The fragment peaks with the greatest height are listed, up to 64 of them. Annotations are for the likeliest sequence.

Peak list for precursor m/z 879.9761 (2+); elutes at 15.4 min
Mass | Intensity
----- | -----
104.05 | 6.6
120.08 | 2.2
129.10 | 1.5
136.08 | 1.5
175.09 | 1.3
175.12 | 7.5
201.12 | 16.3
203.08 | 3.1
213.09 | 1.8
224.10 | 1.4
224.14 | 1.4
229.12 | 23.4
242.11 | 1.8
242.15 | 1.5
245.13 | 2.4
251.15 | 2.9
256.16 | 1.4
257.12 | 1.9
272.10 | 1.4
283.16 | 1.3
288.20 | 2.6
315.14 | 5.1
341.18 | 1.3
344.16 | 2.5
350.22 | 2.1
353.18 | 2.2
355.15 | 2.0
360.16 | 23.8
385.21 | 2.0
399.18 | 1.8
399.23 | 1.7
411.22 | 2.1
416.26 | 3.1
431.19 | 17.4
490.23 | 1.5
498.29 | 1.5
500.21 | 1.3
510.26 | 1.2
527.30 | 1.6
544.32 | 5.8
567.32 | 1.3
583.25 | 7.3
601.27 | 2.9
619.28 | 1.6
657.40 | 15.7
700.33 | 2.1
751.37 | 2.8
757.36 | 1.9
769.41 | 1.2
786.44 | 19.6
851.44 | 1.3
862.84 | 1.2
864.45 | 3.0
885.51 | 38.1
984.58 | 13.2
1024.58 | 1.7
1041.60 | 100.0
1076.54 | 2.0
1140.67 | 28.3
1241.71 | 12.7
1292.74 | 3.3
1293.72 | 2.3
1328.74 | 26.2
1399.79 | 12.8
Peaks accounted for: {"175.12": "y1 +R", "288.20": "y2 +L", "416.26": "y3 +Q", "544.32": "y4 +Q", "657.40": "y5 +I", "786.44": "y6 +E", "885.51": "y7 +V", "984.58": "y8 +V", "1041.60": "y9 +G", "1140.67": "y10 +V", "1241.71": "y11 +T", "1328.74": "y12 +S", "1399.79": "y13 +A", "229.12": "b2 +DL", "360.16": "b3 +M", "431.19": "b4 +A", "399.23": "y3-17", "527.30": "y4-17", "769.41": "y6-17", "1024.58": "y9-17", "500.21": "b5-18", "601.27": "b6-18", "700.33": "b7-18", "757.36": "b8-18", "201.12": "a2", "175.09": "int. MA-28", "203.08": "int. MA", "242.15": "int. IQ", "245.13": "int. LM", "256.16": "int. VGV", "257.12": "int. QQ", "385.21": "int. GVVE", "104.05": "M immonium"}
Peptide: DLMASTVGVVEIQQLR
Confidence: 99%
Also possible: none
Molecular formula: C75H131N21O25S
Error: +1.7 ppm

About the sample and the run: enzyme=trypsin. The mass spectrometer was Orbitrap Fusion Lumos.